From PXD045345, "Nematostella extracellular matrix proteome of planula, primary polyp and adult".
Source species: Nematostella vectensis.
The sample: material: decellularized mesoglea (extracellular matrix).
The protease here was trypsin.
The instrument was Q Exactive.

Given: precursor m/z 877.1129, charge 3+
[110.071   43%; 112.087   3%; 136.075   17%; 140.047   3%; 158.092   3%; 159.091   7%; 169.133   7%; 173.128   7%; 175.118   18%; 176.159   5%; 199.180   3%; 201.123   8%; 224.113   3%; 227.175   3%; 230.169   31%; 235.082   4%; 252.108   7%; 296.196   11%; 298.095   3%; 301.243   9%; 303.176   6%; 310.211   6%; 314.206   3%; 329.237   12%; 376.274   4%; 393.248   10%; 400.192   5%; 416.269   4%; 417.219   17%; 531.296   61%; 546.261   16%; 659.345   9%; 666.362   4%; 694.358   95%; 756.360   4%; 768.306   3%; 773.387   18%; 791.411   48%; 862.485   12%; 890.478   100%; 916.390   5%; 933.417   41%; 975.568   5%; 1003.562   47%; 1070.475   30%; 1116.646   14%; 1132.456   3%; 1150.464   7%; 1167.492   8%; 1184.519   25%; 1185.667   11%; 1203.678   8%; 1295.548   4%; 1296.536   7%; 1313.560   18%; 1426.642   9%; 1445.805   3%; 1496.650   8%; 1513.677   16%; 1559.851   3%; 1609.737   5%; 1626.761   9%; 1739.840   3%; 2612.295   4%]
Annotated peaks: imm. H = 110.071 | imm. R-NH3 = 112.087 | imm. Y = 136.075 | y1-NH3 = 158.092 | int. LS-CO = 173.128 | y1 = 175.118 | int. IL-CO = 199.180 | int. LS = 201.123 | int. NH-CO = 224.113 | int. IL = 227.175 | intact tag = 230.169 | int. NH = 252.108 | int. ILS-H2O = 296.196 | int. HC[Carbamidomethyl] = 298.095 | a1 = 301.243 | y2 = 303.176 | int. PVI = 310.211 | int. ILS = 314.206 | b1 = 329.237 | y3-NH3 = 400.192 | b2 = 416.269 | y3 = 417.219 | b3 = 531.296 | y4 = 546.261 | y5 = 659.345 | a4 = 666.362 | b4 = 694.358 | y6-NH3 = 756.360 | y6 = 773.387 | b5 = 791.411 | a6 = 862.485 | b6 = 890.478 | y7-NH3 = 916.390 | y7 = 933.417 | a7 = 975.568 | b7 = 1003.562 | y8 = 1070.475 | b8 = 1116.646 | y9-NH3 = 1167.492 | y9 = 1184.519 | b9-H2O = 1185.667 | b9 = 1203.678 | y10-H2O = 1295.548 | y10-NH3 = 1296.536 | y10 = 1313.560 | y11 = 1426.642 | b11 = 1445.805 | y12-NH3 = 1496.650 | y12 = 1513.677 | b12 = 1559.851 | y13-NH3 = 1609.737 | y13 = 1626.761 | y14 = 1739.840
Sequence: [TMT6plex]-VSDYPVILSLENHC[Carbamidomethyl]NIENQR, 99%
Precursor mass error: -0.0 ppm
Bond coverage: 19 of 19
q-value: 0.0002
Protein's organism: Nematostella vectensis
Order not fixed by the main ion series: none